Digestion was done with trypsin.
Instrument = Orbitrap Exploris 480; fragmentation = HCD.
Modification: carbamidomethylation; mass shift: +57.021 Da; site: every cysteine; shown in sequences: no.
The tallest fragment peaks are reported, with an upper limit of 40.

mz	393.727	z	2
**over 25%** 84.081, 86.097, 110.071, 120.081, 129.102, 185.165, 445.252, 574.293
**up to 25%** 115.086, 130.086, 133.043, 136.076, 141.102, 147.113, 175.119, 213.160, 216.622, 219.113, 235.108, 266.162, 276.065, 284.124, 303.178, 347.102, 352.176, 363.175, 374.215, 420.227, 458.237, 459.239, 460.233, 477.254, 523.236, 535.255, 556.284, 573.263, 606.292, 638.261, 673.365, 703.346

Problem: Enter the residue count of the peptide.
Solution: Residues: 8.

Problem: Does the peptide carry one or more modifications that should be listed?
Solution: No, none.

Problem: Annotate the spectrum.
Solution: 86.097 [imm. L/I]; 175.119 [y1]; 185.165 [a2]; 213.160 [b2]; 303.178 [y3]; 374.215 [y4]; 445.252 [y5]; 556.284 [y6-H2O]; 574.293 [y6]; 673.365 [y7]

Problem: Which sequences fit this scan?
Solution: IVEAAAGR - 0.99
Looks chimeric with: HKPNPADCLK (3+), giving 147.113 [y1]; 266.162 [b2]; 420.227 [y3]; 477.254 [b4]; 535.255 [y4]; 606.292 [y5]; 703.346 [y6]